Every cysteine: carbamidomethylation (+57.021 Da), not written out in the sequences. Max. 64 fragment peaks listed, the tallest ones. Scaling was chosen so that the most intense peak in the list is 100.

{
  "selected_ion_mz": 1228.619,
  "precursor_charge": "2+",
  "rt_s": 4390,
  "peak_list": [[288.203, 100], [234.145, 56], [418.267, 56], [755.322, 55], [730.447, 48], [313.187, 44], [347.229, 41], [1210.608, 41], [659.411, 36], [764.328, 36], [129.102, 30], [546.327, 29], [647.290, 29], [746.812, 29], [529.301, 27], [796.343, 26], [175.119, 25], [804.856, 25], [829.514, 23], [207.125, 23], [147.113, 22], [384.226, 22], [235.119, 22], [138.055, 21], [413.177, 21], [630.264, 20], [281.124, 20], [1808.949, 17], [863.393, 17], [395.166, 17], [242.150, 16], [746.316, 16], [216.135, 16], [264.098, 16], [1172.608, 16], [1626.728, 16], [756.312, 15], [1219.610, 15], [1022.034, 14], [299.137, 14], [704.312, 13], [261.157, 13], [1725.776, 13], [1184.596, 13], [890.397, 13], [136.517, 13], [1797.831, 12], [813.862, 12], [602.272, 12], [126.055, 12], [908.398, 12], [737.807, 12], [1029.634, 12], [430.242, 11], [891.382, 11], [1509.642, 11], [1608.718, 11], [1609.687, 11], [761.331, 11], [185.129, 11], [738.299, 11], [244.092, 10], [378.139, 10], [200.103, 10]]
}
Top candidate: (+43.01)-QQNPHGGFSSTQDTVVALQALSK [75%]; else another sequence or form [25%]
Fragment matches:
y1	147.113
y2	234.145
y3	347.229
y4	418.267
y5	546.327
y6	659.411
y7	730.447
y8	829.514
y10	1029.634
y18	1808.949
y20^2	1022.034
b17	1797.831
y1-H2O	129.102
y2-H2O	216.135
y5-NH3	529.301
b8-H2O	891.382
b14-NH3^2	756.312
b15-H2O	1609.687
b17-H2O^2	890.397
parent-H2O^2	1219.610
ALQ internal	313.187
ALQA internal	384.226

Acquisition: The protein sample was treated with trypsin for digestion. Spectra from Q Exactive, fragmentation method HCD.